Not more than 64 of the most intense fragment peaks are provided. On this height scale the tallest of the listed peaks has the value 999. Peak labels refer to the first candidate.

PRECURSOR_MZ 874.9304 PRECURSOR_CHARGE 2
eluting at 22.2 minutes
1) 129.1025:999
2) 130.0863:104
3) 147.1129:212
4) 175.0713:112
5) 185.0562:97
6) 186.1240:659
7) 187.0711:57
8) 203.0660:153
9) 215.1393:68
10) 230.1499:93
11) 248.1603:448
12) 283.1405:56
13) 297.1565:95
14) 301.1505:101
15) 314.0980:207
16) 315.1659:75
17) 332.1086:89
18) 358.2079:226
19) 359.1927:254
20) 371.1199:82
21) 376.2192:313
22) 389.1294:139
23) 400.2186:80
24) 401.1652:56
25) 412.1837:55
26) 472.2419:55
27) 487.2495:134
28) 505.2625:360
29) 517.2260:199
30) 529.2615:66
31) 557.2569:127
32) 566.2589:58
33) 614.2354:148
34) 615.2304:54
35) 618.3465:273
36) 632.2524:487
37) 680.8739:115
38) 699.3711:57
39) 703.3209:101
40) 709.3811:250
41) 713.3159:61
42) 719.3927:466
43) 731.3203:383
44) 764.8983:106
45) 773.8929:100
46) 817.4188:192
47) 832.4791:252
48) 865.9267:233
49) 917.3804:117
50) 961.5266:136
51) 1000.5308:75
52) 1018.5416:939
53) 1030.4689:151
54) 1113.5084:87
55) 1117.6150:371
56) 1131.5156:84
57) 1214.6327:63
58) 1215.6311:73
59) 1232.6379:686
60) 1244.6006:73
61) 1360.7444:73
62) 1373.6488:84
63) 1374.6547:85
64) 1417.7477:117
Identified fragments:
- y(1) +K, 147.1129
- y(2) +T, 248.1603
- y(3) +Q, 376.2192
- y(4) +E, 505.2625
- y(5) +L, 618.3465
- y(6) +T, 719.3927
- y(7) +I, 832.4791
- y(8) +E, 961.5266
- y(9) +G, 1018.5416
- y(10) +V, 1117.6150
- y(11) +D, 1232.6379
- y(12) +K, 1360.7444
- y(12)²⁺, 680.8739
- y(13) +G, 1417.7477
- y(13)²⁺, 709.3811
- y(15)²⁺ +SE, 817.4188
- b(2) +DS, 203.0660
- b(3) +E, 332.1086
- b(4) +G, 389.1294
- b(5) +K, 517.2260
- b(6) +D, 632.2524
- b(7) +V, 731.3203
- b(9) +GE, 917.3804
- b(10) +I, 1030.4689
- b(11) +T, 1131.5156
- b(11)²⁺, 566.2589
- b(12) +L, 1244.6006
- b(13) +E, 1373.6488
- y(1)-H2O, 129.1025
- y(1)-NH3, 130.0863
- y(2)-H2O, 230.1499
- y(3)-H2O, 358.2079
- y(3)-NH3, 359.1927
- y(4)-H2O, 487.2495
- y(9)-H2O, 1000.5308
- y(11)-H2O, 1214.6327
- y(14)-H2O²⁺, 764.8983
- b(2)-H2O, 185.0562
- b(3)-H2O, 314.0980
- b(4)-H2O, 371.1199
- b(6)-NH3, 615.2304
- b(7)-H2O, 713.3159
- b(11)-H2O, 1113.5084
- b(11)-H2O²⁺, 557.2569
- a(2), 175.0713
- a(7), 703.3209
- precursor-H2O²⁺, 865.9267
- int GK, 186.1240
- int EG, 187.0711
- int IT, 215.1393
- int EGK-H2O, 297.1565
- int GKD, 301.1505
- int EGK, 315.1659
- int GKDV, 400.2186
- int DVGE, 401.1652
- int TLEQ, 472.2419
- y(11)-H2O isotope, 1215.6311
- b(13) isotope, 1374.6547
Match: DSEGKDVGEITLEQTK (confidence 99%)
Mods: none; Formula: C72H121N19O31; Monoisotopic mass: 1747.8476 Da; Share of listed intensity explained: 96%; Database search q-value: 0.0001; From protein: Superoxide dismutase [Cu-Zn] (sodC, Q1D024); Neutral mass: 1747.846 Da

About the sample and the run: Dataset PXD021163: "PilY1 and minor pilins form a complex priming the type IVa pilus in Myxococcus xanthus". Material from Myxococcus xanthus DK 1622 was analysed. Sample details: strain: DK1622 derivative. Enzyme used for proteolysis: trypsin. The spectra were recorded on Q Exactive.